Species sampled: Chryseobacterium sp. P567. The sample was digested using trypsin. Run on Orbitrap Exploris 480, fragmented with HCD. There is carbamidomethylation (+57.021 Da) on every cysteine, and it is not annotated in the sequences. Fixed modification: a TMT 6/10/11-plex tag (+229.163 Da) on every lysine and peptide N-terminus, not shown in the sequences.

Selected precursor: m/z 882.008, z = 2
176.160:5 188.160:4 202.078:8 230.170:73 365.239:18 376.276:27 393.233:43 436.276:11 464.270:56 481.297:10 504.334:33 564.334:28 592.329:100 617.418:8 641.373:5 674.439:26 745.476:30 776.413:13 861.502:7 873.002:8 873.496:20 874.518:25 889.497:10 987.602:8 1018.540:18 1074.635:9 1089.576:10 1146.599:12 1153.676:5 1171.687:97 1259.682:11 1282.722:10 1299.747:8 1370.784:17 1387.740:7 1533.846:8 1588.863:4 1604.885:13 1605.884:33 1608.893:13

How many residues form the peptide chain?
The peptide has 12 residues.

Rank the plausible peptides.
1. YAQPSIEAGIQK (99%)

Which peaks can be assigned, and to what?
cleaved tag: 230.170
a1: 365.239
y1: 376.276
b1: 393.233
a2: 436.276
b2: 464.270
y2: 504.334
a3: 564.334
b3: 592.329
y3: 617.418
y10-H2O(2+): 641.373
y4: 674.439
y5: 745.476
b5: 776.413
a6: 861.502
parent-H2O(2+): 873.002
parent-NH3(2+): 873.496
y6: 874.518
b6: 889.497
y7: 987.602
b7: 1018.540
y8: 1074.635
b8: 1089.576
b9: 1146.599
y9-H2O: 1153.676
y9: 1171.687
b10: 1259.682
y10-NH3: 1282.722
y10: 1299.747
y11: 1370.784
b11: 1387.740

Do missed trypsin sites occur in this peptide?
Zero.